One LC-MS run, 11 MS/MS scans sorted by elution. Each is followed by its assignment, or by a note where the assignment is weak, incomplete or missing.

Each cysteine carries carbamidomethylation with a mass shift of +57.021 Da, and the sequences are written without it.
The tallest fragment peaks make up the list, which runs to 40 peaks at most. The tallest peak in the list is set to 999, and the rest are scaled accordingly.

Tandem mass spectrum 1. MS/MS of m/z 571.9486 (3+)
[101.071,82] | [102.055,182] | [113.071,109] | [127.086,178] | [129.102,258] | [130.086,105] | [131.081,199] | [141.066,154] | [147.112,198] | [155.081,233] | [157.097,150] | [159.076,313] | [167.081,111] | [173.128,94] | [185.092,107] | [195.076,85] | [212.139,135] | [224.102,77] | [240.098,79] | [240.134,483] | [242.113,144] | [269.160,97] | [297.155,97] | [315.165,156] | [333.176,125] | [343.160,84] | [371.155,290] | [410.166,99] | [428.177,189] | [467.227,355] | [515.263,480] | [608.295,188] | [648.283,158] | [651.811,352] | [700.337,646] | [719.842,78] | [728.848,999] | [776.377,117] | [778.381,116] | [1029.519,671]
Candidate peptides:
1. GTVGPSGEPGVKGEEGEK (0.99)
Modifications: none
Explained intensity: 84%
Bond coverage: 11 of 17
Stretches of unproven order: G1-T2, G7-E8, P9-V11, G13-E15
Labelled peaks: y1 (147.112) | y3 (333.176) | y6 (648.283) | y7 (776.377) | y10 (1029.519) | y10^2 (515.263) | y12^2 (608.295) | y13^2 (651.811) | y14^2 (700.337) | y15^2 (728.848) | y16^2 (778.381) | b2 (159.076) | b4 (315.165) | b16^2 (719.842) | y1-H2O (129.102) | y1-NH3 (130.086) | b2-H2O (141.066) | b3-H2O (240.134) | b4-H2O (297.155) | a2 (131.081) | int GP-CO (127.086) | int GP (155.081) | int VG (157.097) | int PS-H2O (167.081) | int PS (185.092) | int GPS-H2O (224.102) | int GPS (242.113) | int PSGE (371.155) | imm E (102.055)

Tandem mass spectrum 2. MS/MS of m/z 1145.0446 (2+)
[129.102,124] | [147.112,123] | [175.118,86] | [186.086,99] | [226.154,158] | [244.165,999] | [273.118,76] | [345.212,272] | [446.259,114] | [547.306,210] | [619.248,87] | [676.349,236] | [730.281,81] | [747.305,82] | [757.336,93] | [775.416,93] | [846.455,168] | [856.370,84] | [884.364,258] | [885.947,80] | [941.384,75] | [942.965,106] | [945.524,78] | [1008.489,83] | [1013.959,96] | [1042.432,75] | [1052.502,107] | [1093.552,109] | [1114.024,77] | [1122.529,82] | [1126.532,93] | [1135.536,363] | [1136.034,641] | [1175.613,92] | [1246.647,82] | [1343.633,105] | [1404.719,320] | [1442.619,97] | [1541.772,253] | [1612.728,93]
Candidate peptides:
1. NASMNTQHGTATEVAVETTTPK via the M+1 peak (0.90)
Modifications: none
Explained intensity: 90%
Bond coverage: 19 of 21
Stretches of unproven order: N1-A2, T12-E13
Labelled peaks: y1 (147.112) | y2 (244.165) | y3 (345.212) | y4 (446.259) | y5 (547.306) | y6 (676.349) | y7 (775.416) | y8 (846.455) | y9 (945.524) | y11 (1175.613) | y12 (1246.647) | y14 (1404.719) | y15 (1541.772) | y17^2 (885.947) | y18^2 (942.965) | y19^2 (1008.489) | b2 (186.086) | b3 (273.118) | b6 (619.248) | b7 (747.305) | b8 (884.364) | b9 (941.384) | b10 (1042.432) | b14 (1442.619) | b15^2 (757.336) | b16 (1612.728) | y1-H2O (129.102) | y2-H2O (226.154) | b7-NH3 (730.281) | b20-H2O^2 (1013.959) | a8 (856.370) | precursor-H2O^2 (1135.536) | precursor-NH3^2 (1136.034)

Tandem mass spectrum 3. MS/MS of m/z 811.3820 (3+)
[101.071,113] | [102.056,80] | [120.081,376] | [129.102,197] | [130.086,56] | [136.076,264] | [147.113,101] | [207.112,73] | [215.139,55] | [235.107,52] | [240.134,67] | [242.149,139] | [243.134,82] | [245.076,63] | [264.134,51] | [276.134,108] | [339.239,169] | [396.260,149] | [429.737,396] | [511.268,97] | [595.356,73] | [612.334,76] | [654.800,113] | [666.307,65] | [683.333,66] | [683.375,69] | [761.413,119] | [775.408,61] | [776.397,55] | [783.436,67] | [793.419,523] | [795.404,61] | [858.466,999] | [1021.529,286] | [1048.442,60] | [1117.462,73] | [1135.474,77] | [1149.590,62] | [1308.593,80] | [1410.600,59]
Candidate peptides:
1. EKGSSSVDEESFQYPSQQATVK via the M+1 peak (0.90)
Modifications: none
Explained intensity: 66%
Bond coverage: 7 of 21
Stretches of unproven order: E1-E10, S16-V21
Labelled peaks: y1 (147.113) | y7 (761.413) | y8 (858.466) | y8^2 (429.737) | y9 (1021.529) | y9^2 (511.268) | y10 (1149.590) | b10 (1048.442) | b11 (1135.474) | b13 (1410.600) | y1-H2O (129.102) | y1-NH3 (130.086) | b2-H2O (240.134) | b11-H2O (1117.462) | a1 (102.056) | int SF-CO (207.112) | int SF (235.107) | int DE (245.076) | int FQ (276.134) | imm Q (101.071) | imm F (120.081) | imm Y (136.076)

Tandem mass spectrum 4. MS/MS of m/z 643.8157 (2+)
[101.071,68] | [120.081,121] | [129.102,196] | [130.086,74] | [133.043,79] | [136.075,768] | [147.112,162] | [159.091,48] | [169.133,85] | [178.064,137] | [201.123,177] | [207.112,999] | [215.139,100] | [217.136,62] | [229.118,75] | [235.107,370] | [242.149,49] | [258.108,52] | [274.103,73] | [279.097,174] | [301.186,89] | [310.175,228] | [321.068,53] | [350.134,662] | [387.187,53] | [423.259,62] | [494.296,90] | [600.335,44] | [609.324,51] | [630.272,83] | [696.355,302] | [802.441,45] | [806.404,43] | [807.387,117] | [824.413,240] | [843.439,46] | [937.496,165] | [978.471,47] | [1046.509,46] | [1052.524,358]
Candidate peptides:
1. AYDLQSDALYK (0.50)
2. AYDLQSDAIYK (0.50)
Mass alone cannot separate the I and L versions.
Labelled peaks, taking the likeliest candidate: y1 (147.112) | y2 (310.175) | y3 (423.259) | y4 (494.296) | y5 (609.324) | y6 (696.355) | y7 (824.413) | y8 (937.496) | y9 (1052.524) | b2 (235.107) | b3 (350.134) | y1-H2O (129.102) | y1-NH3 (130.086) | y7-H2O (806.404) | y7-NH3 (807.387) | a2 (207.112) | int DL-CO (201.123) | int DL (229.118) | int LQ (242.149) | int SDA (274.103) | int YD (279.097) | int SDAL (387.187) | imm Q (101.071) | imm Y (136.075)

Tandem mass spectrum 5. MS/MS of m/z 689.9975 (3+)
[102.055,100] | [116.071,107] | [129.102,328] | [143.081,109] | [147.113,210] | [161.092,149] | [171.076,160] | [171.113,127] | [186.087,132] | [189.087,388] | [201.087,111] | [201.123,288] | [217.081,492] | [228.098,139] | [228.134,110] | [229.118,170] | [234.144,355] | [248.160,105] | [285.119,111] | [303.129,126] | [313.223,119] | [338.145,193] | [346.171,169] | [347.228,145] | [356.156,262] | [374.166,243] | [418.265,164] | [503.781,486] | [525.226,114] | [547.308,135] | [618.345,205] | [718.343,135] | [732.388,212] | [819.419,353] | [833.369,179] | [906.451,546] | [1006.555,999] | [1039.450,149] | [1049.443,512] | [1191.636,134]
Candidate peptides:
1. SELKMETDDLSSNAEAISK (0.99)
Modifications: none
Explained intensity: 55%
Bond coverage: 12 of 18
Stretches of unproven order: S1-E2, L3-E6, T7-D9
Labelled peaks: y1 (147.113) | y2 (234.144) | y3 (347.228) | y4 (418.265) | y5 (547.308) | y6 (618.345) | y7 (732.388) | y8 (819.419) | y9 (906.451) | b2 (217.081) | b6 (718.343) | b9 (1049.443) | b9^2 (525.226) | y1-H2O (129.102) | y4-NH3^2 (201.123) | a2 (189.087) | int NA (186.087) | int AE (201.087) | int DL (229.118) | imm E (102.055)

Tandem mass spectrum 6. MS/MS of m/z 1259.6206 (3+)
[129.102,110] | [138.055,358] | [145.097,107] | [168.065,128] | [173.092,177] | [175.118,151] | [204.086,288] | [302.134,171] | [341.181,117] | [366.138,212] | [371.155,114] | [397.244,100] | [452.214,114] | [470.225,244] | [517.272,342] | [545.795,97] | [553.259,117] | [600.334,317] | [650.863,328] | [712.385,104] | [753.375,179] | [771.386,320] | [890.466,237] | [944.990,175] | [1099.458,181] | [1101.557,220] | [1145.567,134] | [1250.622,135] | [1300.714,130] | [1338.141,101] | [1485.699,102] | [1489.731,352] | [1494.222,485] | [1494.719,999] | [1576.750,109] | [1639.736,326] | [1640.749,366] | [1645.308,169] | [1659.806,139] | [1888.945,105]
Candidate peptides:
1. TAESVTSLPSQNNGTTSPDPFESQPLTVASSKPSSAR via the M+1 peak (0.85)
Modifications: none
Explained intensity: 49%
Bond coverage: 10 of 36
Stretches of unproven order: T1-A2, S4-L8, P9-Q11, N12-D19, P20-Q24, P25-L26, T27-V28, A29-K32, P33-A36
Labelled peaks: y1 (175.118) | y5 (517.272) | y9 (890.466) | y11^2 (545.795) | y13 (1300.714) | y13^2 (650.863) | y18^2 (944.990) | y26^2 (1338.141) | y29^2 (1494.222) | b2 (173.092) | b3 (302.134) | y29-NH3^2 (1485.699) | b4-H2O (371.155) | b5-H2O (470.225) | b8-H2O (771.386) | a2 (145.097) | y29^2+i (1494.719)

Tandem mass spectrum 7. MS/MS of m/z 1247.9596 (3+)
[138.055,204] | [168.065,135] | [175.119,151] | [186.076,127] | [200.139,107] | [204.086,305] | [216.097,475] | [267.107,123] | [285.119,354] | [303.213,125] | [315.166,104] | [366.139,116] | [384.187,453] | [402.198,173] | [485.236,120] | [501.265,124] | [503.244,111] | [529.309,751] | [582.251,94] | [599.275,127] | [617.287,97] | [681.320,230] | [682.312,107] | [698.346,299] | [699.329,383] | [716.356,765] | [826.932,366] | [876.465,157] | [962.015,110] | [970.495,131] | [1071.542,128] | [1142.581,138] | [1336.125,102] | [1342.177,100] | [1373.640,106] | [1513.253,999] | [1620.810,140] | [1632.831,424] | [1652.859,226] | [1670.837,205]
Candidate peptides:
1. NTSVTNVPNMSQMQTSVGIVPTQAIATGPTADPEKR via the M+1 peak (0.90)
Modifications: none
Explained intensity: 71%
Bond coverage: 14 of 35
Stretches of unproven order: N1-T2, S3-V4, P8-M10, S11-I19, P21-I25, G28-D32, P33-E34
Labelled peaks: y1 (175.119) | y2 (303.213) | y4 (529.309) | y9 (970.495) | y10 (1071.542) | y11 (1142.581) | y16 (1652.859) | y16^2 (826.932) | y17^2 (876.465) | y26^2 (1342.177) | y29^2 (1513.253) | b2 (216.097) | b4 (402.198) | b5 (503.244) | b6 (617.287) | b7 (716.356) | b3-H2O (285.119) | b4-H2O (384.187) | b5-H2O (485.236) | b6-H2O (599.275) | b7-H2O (698.346) | b7-NH3 (699.329) | int VTN (315.166)

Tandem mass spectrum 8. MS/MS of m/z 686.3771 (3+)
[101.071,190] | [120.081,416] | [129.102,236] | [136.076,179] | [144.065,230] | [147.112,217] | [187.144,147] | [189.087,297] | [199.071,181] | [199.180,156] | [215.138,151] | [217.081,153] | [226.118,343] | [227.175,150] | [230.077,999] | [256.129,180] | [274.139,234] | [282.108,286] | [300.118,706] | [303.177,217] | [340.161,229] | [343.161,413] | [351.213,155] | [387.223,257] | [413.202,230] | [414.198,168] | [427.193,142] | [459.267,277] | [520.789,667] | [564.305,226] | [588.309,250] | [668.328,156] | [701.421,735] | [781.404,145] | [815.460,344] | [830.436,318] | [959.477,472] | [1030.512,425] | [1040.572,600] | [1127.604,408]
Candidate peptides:
1. DTTISSVLISPQNPGSLSLK (0.90)
Modifications: none
Explained intensity: 60%
Bond coverage: 6 of 19
Stretches of unproven order: D1-T2, T3-I9, P11-Q12, P14-L19
Labelled peaks: y1 (147.112) | y7 (701.421) | y7^2 (351.213) | y8 (815.460) | y10 (1040.572) | y10^2 (520.789) | y11 (1127.604) | y11^2 (564.305) | b2 (217.081) | y1-H2O (129.102) | b2-H2O (199.071) | b3-H2O (300.118) | b4-H2O (413.202) | a2 (189.087) | int TI-CO (187.144) | int LI-CO (199.180) | int TI (215.138) | int PQ (226.118) | int LI (227.175) | int SSV-H2O (256.129) | int SSV (274.139) | int PQN (340.161) | int ISSV (387.223) | int SPQN (427.193) | imm Q (101.071)

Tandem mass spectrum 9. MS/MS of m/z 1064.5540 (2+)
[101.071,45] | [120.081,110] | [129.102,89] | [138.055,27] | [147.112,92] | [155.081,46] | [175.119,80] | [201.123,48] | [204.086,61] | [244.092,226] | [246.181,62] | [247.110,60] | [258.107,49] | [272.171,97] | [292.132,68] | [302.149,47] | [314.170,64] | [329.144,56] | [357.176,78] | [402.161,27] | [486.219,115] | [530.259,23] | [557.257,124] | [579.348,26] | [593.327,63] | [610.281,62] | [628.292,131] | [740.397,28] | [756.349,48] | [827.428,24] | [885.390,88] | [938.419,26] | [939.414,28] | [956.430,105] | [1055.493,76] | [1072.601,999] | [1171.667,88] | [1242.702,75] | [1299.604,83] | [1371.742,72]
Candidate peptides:
1. DQLEAAQEAVPPADIVFSVK via the M+1 peak (0.90)
Modifications: none
Explained intensity: 81%
Bond coverage: 12 of 19
Stretches of unproven order: D1-Q2, P11-I15, V16-S18
Labelled peaks: y1 (147.112) | y2 (246.181) | y5 (579.348) | y10 (1072.601) | y11 (1171.667) | y12 (1242.702) | y13 (1371.742) | b2 (244.092) | b3 (357.176) | b4 (486.219) | b5 (557.257) | b6 (628.292) | b7 (756.349) | b8 (885.390) | b9 (956.430) | b10 (1055.493) | y1-H2O (129.102) | b6-H2O (610.281) | b9-H2O (938.419) | int QE (258.107) | int LEA (314.170) | int AQE (329.144) | int PPADIV (593.327) | imm Q (101.071) | imm F (120.081) | b9-H2O+i (939.414)

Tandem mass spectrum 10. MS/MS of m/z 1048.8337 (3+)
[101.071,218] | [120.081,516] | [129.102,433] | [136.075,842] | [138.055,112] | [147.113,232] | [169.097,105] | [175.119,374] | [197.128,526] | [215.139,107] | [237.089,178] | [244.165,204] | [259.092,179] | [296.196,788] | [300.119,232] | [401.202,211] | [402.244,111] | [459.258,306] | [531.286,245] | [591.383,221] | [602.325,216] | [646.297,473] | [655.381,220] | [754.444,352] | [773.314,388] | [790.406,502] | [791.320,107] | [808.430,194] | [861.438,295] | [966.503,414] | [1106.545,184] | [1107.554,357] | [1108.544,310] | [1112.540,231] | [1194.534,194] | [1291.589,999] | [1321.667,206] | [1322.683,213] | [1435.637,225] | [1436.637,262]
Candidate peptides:
1. LTVPVVYPDGTEQYFGSPSDMASTAENIR (0.90)
Modifications: none
Explained intensity: 64%
Bond coverage: 10 of 28
Stretches of unproven order: L1-T2, V3-F15, G16-S17, S19-M21, S23-T24, N27-I28
Labelled peaks: y1 (175.119) | y3 (402.244) | y4 (531.286) | y5 (602.325) | y7 (790.406) | y8 (861.438) | y11 (1194.534) | y12 (1291.589) | y12^2 (646.297) | y14 (1435.637) | b2 (215.139) | b2-H2O (197.128) | b3-H2O (296.196) | b6-H2O (591.383) | b7-H2O (754.444) | int PSD (300.119) | int PVVY (459.258) | imm Q (101.071) | imm F (120.081) | imm Y (136.075) | y14+i (1436.637)

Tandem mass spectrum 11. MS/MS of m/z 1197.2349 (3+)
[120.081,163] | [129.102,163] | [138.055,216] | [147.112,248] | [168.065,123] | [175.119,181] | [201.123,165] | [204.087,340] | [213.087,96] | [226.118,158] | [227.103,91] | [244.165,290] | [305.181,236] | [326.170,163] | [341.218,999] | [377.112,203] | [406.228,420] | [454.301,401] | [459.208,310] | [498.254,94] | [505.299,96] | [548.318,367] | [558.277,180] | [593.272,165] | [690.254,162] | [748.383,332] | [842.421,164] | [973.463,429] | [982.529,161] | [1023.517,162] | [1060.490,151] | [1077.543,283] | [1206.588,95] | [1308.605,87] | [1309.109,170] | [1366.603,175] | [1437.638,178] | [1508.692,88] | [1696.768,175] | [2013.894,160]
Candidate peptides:
1. VTEEVVANMPEGLTPDLVQ[+0.9840]EACESELNEVTGTK (0.45)
2. VTEEVVANMPEGLTPDLVQEACESELNEVTGTK via the M+1 peak (0.45)
The extra dalton could be deamidation or an isotope peak.
Labelled peaks, taking the likeliest candidate: y1 (147.112) | y3 (305.181) | y4 (406.228) | y5 (505.299) | y7 (748.383) | y10 (1077.543) | y11 (1206.588) | y12 (1366.603) | y13 (1437.638) | y19^2 (1060.490) | y24^2 (1309.109) | b2 (201.123) | b4 (459.208) | b5 (558.277) | b8 (842.421) | b9 (973.463) | y1-H2O (129.102) | int PD (213.087) | int PE (227.103) | int PDL (326.170) | int CES (377.112) | int PEGLT (498.254)

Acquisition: Sample from Homo sapiens. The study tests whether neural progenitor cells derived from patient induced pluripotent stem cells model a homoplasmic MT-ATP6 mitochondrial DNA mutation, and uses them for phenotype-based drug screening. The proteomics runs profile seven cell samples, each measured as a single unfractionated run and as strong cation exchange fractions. Experimental condition: method: strong cation exchange fractionation; extract: strong cation exchange peptide fraction; fraction: SCX fraction 3. Enzymatic digestion was performed using trypsin. Precursors were fragmented using HCD.